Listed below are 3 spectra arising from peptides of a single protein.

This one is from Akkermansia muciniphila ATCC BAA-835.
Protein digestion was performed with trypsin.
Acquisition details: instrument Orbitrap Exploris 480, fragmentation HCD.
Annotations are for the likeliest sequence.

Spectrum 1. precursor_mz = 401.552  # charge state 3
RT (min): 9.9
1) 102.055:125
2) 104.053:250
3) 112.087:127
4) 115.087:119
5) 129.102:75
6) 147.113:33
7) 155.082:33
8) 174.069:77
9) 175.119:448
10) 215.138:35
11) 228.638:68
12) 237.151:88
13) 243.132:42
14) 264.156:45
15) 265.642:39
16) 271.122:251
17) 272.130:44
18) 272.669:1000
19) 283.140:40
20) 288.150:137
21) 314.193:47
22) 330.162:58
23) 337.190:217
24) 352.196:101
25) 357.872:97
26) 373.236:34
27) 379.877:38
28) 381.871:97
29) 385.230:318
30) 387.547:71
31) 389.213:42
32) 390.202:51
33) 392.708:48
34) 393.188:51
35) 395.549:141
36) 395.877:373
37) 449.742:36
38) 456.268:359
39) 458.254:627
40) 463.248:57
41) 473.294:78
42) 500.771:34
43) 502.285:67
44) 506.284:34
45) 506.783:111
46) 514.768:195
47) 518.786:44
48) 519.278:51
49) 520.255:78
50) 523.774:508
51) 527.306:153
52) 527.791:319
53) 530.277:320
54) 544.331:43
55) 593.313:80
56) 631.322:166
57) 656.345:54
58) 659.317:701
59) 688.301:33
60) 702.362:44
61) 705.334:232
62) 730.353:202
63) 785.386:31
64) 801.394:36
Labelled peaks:
imm(E) 102.06
imm(M) 104.05
imm(R-NH3) 112.09
y1 175.12
int. IE-CO 215.14
y4-NH3++ 228.64
y4++ 237.15
int. IE 243.13
y5-NH3++ 264.16
b4++ 265.64
b2-NH3 271.12
y5++ 272.67
b2 288.15
y2-NH3 314.19
b5++ 330.16
y6++ 337.19
y9+++ 357.87
a3 373.24
y3-NH3 385.23
y7-H2O++ 392.71
parent-H2O+++ 395.55
parent-NH3+++ 395.88
y8-NH3++ 449.74
y4-NH3 456.27
y8++ 458.25
y4 473.29
b9++ 514.77
y5-NH3 527.31
y9-NH3++ 527.79
b4 530.28
y5 544.33
a5 631.32
y6-NH3 656.35
b5 659.32
a6 702.36
b6 730.35
y7-NH3 785.39
b7 801.39
Suggested sequence: MRIEEAAARR [confident, 99%]

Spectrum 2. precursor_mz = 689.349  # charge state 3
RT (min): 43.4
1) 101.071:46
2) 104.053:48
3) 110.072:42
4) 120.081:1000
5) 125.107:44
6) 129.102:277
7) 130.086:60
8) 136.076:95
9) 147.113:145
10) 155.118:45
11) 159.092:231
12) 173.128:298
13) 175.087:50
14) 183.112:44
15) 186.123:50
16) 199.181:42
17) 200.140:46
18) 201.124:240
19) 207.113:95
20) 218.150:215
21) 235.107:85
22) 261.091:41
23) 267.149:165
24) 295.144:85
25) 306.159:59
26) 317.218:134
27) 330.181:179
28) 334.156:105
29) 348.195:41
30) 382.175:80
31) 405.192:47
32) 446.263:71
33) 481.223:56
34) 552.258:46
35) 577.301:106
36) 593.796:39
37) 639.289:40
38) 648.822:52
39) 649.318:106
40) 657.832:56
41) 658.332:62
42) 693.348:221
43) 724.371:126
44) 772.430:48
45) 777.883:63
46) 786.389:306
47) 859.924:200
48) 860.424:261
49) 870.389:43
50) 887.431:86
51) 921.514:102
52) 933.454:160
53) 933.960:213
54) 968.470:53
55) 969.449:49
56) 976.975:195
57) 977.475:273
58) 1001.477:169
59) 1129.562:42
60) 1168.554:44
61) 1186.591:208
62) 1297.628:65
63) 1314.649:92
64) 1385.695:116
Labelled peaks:
imm(Q) 101.07
imm(M) 104.05
imm(F) 120.08
y1-H2O 129.10
y1-NH3 130.09
imm(Y) 136.08
y1 147.11
imm(W) 159.09
a2 173.13
b2-H2O 183.11
int. GK 186.12
y2-H2O 200.14
b2 201.12
int. SF-CO 207.11
y2 218.15
int. SF 235.11
int. ME 261.09
int. FF-CO 267.15
int. FF 295.14
int. FW-CO 306.16
y3 317.22
b3-H2O 330.18
int. FW 334.16
b3 348.20
int. SFF 382.18
int. FWA 405.19
y4 446.26
int. FFW 481.22
int. FFWA 552.26
y5 577.30
y10++ 593.80
y11-H2O++ 648.82
y11-NH3++ 649.32
y11++ 657.83
y11++ iso1 658.33
y12++ 693.35
y6 724.37
y13-NH3++ 777.88
y13++ 786.39
y14++ 859.92
y14++ iso1 860.42
y7 887.43
y15++ 933.45
y15++ iso1 933.96
y16-NH3++ 968.47
y16++ 976.98
y16++ iso1 977.48
y8 1001.48
y9 1129.56
y10 1186.59
y11-NH3 1297.63
y11 1314.65
y12 1385.70
Suggested sequence: LSFFWAQGKNYFMEVAK [confident, 99%]

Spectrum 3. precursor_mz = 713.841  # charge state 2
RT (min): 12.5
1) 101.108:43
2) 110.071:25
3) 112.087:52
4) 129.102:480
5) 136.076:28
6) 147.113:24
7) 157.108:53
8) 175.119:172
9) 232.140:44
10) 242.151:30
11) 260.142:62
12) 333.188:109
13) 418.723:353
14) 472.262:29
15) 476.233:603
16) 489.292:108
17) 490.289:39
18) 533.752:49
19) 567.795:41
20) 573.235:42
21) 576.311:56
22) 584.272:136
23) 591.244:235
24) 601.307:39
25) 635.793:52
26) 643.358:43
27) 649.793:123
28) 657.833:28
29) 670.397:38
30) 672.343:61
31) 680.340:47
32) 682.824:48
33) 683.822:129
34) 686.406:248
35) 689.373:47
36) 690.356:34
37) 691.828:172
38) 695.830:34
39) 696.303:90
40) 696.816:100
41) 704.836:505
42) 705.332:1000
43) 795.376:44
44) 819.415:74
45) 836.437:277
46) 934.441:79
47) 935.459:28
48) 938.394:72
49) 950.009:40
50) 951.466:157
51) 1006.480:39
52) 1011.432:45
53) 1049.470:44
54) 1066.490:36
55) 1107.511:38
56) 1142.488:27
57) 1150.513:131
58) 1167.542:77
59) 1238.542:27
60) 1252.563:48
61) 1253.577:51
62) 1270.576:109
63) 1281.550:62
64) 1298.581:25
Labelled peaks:
a1 101.11
imm(R-NH3) 112.09
y1-H2O 157.11
y1 175.12
y2 232.14
b2 260.14
y3 333.19
y7++ 418.72
y4-NH3 472.26
y8++ 476.23
y4 489.29
y9++ 533.75
b5-H2O 573.24
y10++ 584.27
b5 591.24
y5-NH3 601.31
y11++ 649.79
y6-NH3 672.34
y6 689.37
parent-H2O++ 704.84
parent-NH3++ 705.33
y7-NH3 819.42
y7 836.44
y8-NH3 934.44
b8 938.39
y8 951.47
y9-NH3 1049.47
y9 1066.49
y10-NH3 1150.51
y10 1167.54
b11 1252.56
b11 iso1 1253.58
y11-NH3 1281.55
y11 1298.58
Suggested sequence: KMTDDFAERTGR [confident, 99%]

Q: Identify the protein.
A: methylmalonyl-CoA mutase (Amuc_1983, B2UNS8).

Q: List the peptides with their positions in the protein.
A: LSFFWAQGKNYFMEVAK (275-291), MRIEEAAARR (435-444), KMTDDFAERTGR (571-582).

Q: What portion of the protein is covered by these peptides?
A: 39 of the 714 residues, or 5%.